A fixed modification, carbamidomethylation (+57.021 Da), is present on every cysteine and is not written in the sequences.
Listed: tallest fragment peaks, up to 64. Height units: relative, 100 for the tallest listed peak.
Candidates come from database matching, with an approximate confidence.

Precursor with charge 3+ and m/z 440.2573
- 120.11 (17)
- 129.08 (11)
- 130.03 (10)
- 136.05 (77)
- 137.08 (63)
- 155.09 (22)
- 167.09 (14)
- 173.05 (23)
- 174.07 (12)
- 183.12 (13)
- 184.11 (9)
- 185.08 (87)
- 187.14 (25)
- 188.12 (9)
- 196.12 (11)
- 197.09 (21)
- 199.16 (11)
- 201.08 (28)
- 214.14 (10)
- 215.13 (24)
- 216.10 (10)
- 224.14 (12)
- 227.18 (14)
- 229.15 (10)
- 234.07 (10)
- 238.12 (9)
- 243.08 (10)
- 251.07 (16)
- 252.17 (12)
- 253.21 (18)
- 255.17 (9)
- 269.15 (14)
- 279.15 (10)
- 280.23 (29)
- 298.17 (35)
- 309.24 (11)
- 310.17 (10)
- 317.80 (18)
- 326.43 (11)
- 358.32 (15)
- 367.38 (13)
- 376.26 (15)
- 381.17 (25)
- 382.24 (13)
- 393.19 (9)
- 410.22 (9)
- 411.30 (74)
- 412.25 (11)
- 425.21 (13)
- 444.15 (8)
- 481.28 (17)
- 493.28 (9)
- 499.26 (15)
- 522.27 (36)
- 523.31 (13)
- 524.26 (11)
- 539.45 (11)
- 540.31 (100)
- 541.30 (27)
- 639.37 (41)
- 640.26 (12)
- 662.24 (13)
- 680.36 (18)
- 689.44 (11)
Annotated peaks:
m/z 185.08: y1+
m/z 298.17: y2+
m/z 411.30: y3+
m/z 540.31: y4+
m/z 639.37: y5+
m/z 680.36: b5+
m/z 167.09: y1-H2O+
m/z 522.27: y4-H2O+
m/z 255.17: b2-H2O+
m/z 136.05: imm Y
m/z 412.25: y3+ isotope
m/z 541.30: y4+ isotope
m/z 640.26: y5+ isotope
Proposed peptide: K[Label:13C(6)15N(2)]K[Label:13C(6)15N(2)]DYEVELLR[Label:13C(6)15N(4)] (confident, 99%)
Mods: a heavy SILAC label on K1, a heavy SILAC label on K2 and a heavy SILAC label on R10; Formula: C40[13C]18H97N7[15N]8O18; Monoisotopic mass: 1317.7503 Da; Share of listed intensity explained: 42%; Source protein: Nucleolar transcription factor 1 (UBTF, P17480); Residues: 351-360

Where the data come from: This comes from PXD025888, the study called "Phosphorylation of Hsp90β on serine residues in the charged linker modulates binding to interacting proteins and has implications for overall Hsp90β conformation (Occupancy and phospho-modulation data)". Sample origin: Homo sapiens. Spectra from Orbitrap Fusion. MS2 resolution: low (0.5 m/z tolerance).